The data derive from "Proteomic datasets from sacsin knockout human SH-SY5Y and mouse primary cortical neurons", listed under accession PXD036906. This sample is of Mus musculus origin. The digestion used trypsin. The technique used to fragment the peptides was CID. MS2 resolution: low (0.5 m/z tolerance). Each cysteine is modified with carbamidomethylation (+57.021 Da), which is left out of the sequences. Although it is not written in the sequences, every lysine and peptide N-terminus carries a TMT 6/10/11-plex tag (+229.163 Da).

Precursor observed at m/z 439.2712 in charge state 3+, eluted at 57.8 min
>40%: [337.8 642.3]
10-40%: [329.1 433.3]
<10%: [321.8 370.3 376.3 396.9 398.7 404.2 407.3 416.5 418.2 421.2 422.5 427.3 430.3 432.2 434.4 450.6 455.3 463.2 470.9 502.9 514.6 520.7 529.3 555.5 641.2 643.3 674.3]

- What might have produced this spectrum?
  VEAIPNSK
Est. probability: 99%

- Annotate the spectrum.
  y1+ (376.3); y4++ (337.8); b1+ (329.1); b3+ (529.3); b4+ (642.3); b6-H2O++ (418.2); parent-H2O+++ (433.3); b4+ 13C (643.3)